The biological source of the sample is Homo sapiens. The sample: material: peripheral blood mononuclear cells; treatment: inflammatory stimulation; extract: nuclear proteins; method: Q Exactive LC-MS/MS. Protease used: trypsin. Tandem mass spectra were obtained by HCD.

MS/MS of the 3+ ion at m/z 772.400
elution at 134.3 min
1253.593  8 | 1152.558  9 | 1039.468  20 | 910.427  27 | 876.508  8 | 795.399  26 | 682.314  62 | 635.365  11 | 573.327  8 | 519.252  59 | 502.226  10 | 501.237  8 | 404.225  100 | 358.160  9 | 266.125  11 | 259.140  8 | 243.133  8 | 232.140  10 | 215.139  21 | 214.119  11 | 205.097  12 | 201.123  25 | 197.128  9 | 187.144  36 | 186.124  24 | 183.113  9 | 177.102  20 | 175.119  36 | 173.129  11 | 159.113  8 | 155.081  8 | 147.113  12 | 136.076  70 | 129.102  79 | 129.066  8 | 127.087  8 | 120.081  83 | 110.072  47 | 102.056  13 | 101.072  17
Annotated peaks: 175.119 y(1), 404.225 y(4), 519.252 y(5), 682.314 y(6), 795.399 y(7), 910.427 y(8), 1039.468 y(9), 1152.558 y(10), 1253.593 y(11), 186.124 b(2), 635.365 b(6), 876.508 b(8), 259.140 y(2)-17, 501.237 y(5)-18, 502.226 y(5)-17, 573.327 b(11)-18(2+), 129.066 internal-GA, 173.129 internal-LS-28, 183.113 internal-LS-18, 187.144 internal-TL-28, 197.128 internal-TL-18, 201.123 internal-LS, 214.119 internal-NV, 215.139 internal-TL, 243.133 internal-LE, 266.125 internal-HQ, 358.160 internal-LED, 101.072 Imm-Q, 102.056 Imm-E, 110.072 Imm-H, 136.076 Imm-Y
Candidates:
* GKNVVHQLSVTLEDLYN(deam)GATR (90%)
Modifications: deamidation on N17
Theoretical neutral mass: 2314.1917 Da
Share of listed intensity explained: 75%
Backbone bonds with an ion: 12 of 20
Protein: DnaJ homolog subfamily A member 1 (DNAJA1, P31689)
Position in protein: 104-124
Protein's organism: Homo sapiens
Neutral mass: 2314.178 Da
Residues whose order the peaks leave open: G1-K2, N3-H6, Q7-L8, S9-V10, G18-T20